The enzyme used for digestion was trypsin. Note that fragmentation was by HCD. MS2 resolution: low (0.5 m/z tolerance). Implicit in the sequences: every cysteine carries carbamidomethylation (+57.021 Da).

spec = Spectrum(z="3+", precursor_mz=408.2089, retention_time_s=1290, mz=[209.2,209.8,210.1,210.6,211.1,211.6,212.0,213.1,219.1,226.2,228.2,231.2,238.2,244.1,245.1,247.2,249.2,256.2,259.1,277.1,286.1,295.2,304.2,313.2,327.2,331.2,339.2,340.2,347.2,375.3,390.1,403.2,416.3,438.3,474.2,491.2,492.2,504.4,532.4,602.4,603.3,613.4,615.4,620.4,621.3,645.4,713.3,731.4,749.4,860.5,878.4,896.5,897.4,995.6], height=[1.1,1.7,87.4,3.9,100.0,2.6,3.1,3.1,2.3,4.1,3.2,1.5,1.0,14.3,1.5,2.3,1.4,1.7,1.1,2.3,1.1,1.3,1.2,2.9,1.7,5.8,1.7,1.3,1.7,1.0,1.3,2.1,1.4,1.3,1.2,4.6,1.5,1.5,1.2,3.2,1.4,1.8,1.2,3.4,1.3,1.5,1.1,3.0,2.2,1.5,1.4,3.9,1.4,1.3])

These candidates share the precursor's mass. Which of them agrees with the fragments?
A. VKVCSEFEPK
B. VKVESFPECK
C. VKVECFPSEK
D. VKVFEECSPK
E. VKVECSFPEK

D (VKVFEECSPK). Matched b and y ion counts: 5 for A, 5 for B, 7 for C, 13 for D and 6 for E.

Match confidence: very strong, 99%
Labelled peaks:
244.1	y2
331.2	y3
491.2	y4
620.4	y5
749.4	y6
896.5	y7
228.2	b2
226.2	y2-H2O
313.2	y3-H2O
602.4	y5-H2O
210.1	b2-H2O
211.1	b2-NH3
492.2	y4 M+1
621.3	y5 M+1
897.4	y7 M+1